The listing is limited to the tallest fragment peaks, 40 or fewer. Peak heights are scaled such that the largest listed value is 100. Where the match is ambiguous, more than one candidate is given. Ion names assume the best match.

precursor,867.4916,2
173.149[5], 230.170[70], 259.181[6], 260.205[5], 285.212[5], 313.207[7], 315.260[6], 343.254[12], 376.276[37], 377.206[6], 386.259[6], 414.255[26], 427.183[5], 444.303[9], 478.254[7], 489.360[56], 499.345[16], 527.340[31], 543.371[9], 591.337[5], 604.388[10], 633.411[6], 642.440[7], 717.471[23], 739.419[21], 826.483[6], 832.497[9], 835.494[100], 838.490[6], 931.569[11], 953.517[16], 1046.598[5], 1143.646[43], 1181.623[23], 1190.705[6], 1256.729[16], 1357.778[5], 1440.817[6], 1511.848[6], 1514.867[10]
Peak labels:
- tag ion, 230.17
- y1, 376.28
- b1, 377.21
- b2-CH4SO, 414.26
- internal PDVD, 427.18
- b2, 478.25
- y2, 489.36
- b3-CH4SO, 527.34
- b3, 591.34
- y3, 604.39
- y4, 717.47
- b5-CH4SO, 739.42
- y5, 832.50
- prec-CH4SO 2+, 835.49
- b6-CH4SO, 838.49
- y6, 931.57
- b7-CH4SO, 953.52
- y7, 1046.60
- y8, 1143.65
- b9-CH4SO, 1181.62
- y9, 1256.73
- y10, 1357.78
Assignment: [TMT6plex]-M[Oxidation]TLPDVDLDLK[TMT6plex]
Assignment confidence: secure
Alternative assignments: nothing close
Modified residues: a TMT 6/10/11-plex tag on the N-terminus, oxidation on M1 and a TMT 6/10/11-plex tag on K11; Chemical formula: C71[13C]8H134N14[15N]2O24S; Calculated mass: 1732.9687 Da; Mass error: -0.0 ppm; Backbone bonds with an ion: 10 of 10; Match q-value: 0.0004; Neutral mass: 1732.969 Da; Residues the ladder does not order: none

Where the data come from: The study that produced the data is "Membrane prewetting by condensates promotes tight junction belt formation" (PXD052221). Sample origin: Canis lupus familiaris. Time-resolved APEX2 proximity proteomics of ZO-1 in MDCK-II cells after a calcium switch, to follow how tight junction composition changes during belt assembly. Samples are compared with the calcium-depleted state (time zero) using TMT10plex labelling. Sample conditions: strain: MDCK-II. The proteins underwent trypsin digestion. The instrument used was Orbitrap Fusion Lumos.